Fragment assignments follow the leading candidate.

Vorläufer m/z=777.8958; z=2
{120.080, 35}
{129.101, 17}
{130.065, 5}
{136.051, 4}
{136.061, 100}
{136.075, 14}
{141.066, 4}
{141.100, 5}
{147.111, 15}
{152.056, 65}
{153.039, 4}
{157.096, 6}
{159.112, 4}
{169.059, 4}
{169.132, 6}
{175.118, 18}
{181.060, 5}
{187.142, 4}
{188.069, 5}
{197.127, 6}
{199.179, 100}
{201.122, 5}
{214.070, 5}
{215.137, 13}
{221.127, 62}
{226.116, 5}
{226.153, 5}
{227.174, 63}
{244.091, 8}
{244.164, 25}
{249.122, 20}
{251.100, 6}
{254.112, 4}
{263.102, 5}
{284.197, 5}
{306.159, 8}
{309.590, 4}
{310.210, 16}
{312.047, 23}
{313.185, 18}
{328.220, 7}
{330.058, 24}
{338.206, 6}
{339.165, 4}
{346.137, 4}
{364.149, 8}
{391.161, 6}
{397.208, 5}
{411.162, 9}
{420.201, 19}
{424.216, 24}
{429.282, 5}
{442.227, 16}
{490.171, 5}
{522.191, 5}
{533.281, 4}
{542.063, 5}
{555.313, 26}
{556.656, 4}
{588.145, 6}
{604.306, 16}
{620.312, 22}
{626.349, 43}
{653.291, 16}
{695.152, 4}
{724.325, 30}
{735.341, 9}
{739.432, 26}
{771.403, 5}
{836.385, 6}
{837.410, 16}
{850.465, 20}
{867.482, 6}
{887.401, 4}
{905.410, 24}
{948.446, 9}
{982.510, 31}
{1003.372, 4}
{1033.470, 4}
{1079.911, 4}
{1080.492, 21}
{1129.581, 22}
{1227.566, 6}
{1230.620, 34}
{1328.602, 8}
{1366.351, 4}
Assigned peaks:
| m/z | ion |
|---|---|
| 199.179 | a2 |
| 227.174 | b2 |
| 221.127 | int TF-CO |
| 626.349 | y6-H3PO4 |
| 120.080 | imm F |
| 1230.620 | y11-H3PO4 |
| 982.510 | y9-H3PO4 |
| 724.325 | y6 |
| 555.313 | y5-H3PO4 |
| 739.432 | y7-H3PO4 |
| 244.164 | y2 |
| 1129.581 | y10-H3PO4 |
| 1080.492 | y9 |
| 249.122 | int TF |
| 313.185 | y3-H3PO4 |
| 129.101 | y1-H2O |
| 442.227 | y4-H3PO4 |
| 310.210 | b3-H2O |
| 837.410 | y7 |
| 653.291 | y5 |
| 147.111 | y1 |
| 215.137 | int LT |
| 948.446 | y8-NH3 |
| 411.162 | y3 |
| 1328.602 | y11 |
| 364.149 | int TFD |
| 244.091 | int DQ |
| 328.220 | b3 |
| 197.127 | int LT-H2O |
| 391.161 | int FDQ |
| 867.482 | y8-H3PO4 |
| 1227.566 | y10 |
| 263.102 | int FD |
| 522.191 | y4-H2O |
| 226.153 | y2-H2O |
| 346.137 | int TFD-H2O |
| 187.142 | int LT-CO |
Putative peptide: ILTFDQLALES[Phospho]PK 0.99
Modifications: phosphorylation on S11 | Elemental formula: C68H112N15O24P | Theoretical neutral mass: 1553.7742 Da | Intensity explained: 58% | Cleavages seen: 9 of 12 | Species: Mus musculus | Neutral mass: 1553.777 Da | Order not shown by the fragments: D5-Q6, L9-E10

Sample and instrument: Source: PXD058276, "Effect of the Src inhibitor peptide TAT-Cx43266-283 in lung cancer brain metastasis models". Sample origin: Mus musculus. Lysis in 8 M urea/HEPES with phosphatase inhibitors, reduction with DTT, alkylation with iodoacetamide, immobilized trypsin digestion, AssayMAP Bravo desalting and TiO2 phosphopeptide enrichment; LC-MS/MS on a Q Exactive. Sample conditions: extract: phosphopeptides (titanium dioxide enrichment). Digest: trypsin. The measurements were made on Q Exactive.